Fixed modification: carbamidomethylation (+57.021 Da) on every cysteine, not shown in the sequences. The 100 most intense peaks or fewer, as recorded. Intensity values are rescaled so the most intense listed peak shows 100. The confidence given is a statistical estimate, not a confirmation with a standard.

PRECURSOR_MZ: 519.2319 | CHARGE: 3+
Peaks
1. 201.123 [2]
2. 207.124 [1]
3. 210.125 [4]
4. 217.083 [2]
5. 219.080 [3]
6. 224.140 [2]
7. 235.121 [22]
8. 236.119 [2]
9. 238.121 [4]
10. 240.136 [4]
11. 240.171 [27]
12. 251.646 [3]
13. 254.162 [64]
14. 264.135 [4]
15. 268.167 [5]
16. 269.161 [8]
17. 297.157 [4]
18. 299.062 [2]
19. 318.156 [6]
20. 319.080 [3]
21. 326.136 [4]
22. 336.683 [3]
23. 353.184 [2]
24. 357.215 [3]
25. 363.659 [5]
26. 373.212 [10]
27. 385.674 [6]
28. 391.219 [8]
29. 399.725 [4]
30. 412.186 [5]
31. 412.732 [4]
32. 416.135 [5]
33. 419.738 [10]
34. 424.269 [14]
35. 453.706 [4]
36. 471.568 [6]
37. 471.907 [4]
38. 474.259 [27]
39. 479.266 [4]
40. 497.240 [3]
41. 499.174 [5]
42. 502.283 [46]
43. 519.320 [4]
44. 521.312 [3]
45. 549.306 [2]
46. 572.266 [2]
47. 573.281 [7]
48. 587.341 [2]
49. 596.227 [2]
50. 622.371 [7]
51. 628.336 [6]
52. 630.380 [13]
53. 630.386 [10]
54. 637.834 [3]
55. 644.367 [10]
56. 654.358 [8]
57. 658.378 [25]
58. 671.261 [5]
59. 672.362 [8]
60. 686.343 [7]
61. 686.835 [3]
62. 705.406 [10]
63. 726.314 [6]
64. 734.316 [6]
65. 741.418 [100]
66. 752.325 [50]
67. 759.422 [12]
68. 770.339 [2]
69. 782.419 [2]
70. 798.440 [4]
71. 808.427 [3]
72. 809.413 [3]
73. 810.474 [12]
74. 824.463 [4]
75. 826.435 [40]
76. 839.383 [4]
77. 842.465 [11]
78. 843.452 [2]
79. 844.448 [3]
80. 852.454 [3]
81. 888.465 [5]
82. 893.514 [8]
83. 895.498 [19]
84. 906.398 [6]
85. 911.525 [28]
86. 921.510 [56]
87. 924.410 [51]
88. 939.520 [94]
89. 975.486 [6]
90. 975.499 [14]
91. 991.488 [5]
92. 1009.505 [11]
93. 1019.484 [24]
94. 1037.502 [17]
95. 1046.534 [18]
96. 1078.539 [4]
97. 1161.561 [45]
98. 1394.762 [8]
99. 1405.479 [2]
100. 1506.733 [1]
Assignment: NS[+79.9663]IDASEEKPVMR
Conf.: 99%
Formula: C60H103N18O26PS; Mass error: -0.7 ppm; Explained intensity: 23%; Bonds covered: 8 of 12; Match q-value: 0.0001; Organism: Homo sapiens
Fragment assignments: y4^2 at 251.646 | b3-98 at 297.157 | b4-98 at 412.186 | y4 at 502.283 | y5 at 630.380 | y11^2 at 637.834 | y6-18 at 741.418 | y6 at 759.422 | y7 at 888.465 | y8 at 975.499 | y9 at 1046.534 | y10 at 1161.561

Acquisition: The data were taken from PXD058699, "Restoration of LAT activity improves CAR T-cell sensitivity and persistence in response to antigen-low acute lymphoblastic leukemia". The sample material stems from Homo sapiens. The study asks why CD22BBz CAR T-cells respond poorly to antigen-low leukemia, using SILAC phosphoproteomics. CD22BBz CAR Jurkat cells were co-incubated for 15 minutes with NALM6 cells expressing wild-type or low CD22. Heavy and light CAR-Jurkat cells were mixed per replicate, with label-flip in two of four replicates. The digesting enzyme was trypsin. The peptides were measured on Q Exactive HF-X. Multiply charged fragments may be listed at their singly charged m/z, since the data were charge-deconvoluted.